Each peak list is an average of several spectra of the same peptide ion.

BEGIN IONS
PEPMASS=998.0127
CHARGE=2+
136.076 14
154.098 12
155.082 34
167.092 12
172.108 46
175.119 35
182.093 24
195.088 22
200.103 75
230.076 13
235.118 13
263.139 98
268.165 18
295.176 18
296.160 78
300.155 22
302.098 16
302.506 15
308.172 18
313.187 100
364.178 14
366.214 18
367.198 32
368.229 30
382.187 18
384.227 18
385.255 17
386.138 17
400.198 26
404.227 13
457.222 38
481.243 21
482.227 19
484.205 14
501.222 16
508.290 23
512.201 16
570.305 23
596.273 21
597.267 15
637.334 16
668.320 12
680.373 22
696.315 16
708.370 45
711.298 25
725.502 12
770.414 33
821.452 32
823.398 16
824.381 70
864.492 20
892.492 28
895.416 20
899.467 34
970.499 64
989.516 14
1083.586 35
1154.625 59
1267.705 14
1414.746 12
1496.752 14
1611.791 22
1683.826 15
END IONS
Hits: {"QALADDNLALAESLLGHPF": "99%"}
Modifications: none | Formula: C89H139N23O29 | Monoisotopic mass: 1994.0109 Da | From protein: Bifunctional riboflavin kinase/FMN adenylyltransferase (ribF, P0AG40) | Location: 171-189 | Protein's organism: Escherichia coli | Order not fixed by the main ion series: Q1-A2, D5-N7, S13-L14, P18-F19
Annotated peaks: b3+ at 313.187, y2+ at 263.139, b3-NH3+ at 296.160, b2+ at 200.103, b8-NH3+ at 824.381, y9+ at 970.499, y11+ at 1154.625, a2+ at 172.108, y4+ at 457.222, y10+ at 1083.586, y8+ at 899.467, y7+ at 770.414, b4-NH3+ at 367.198, y3+ at 400.198, b7-NH3+ at 711.298, b2-H2O+ at 182.093, y5+ at 570.305, internal-LAD at 300.155, y15+ at 1611.791, internal-GH at 195.088, b6-H2O+ at 596.273, b5-H2O+ at 481.243, b9-NH3+ at 895.416, b5-NH3+ at 482.227, b3-H2O+ at 295.176, b4+ at 384.227, internal-LGH at 308.172, b4-H2O+ at 366.214, y3-H2O+ at 382.187, b8-H2O+ at 823.398, internal-ADD at 302.098, b6-H2O+ isotope at 597.267, y12+ at 1267.705, internal-DN at 230.076, internal-HP at 235.118, internal-GH-CO at 167.092

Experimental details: The analysed material came from Escherichia coli. Note that fragmentation was by HCD.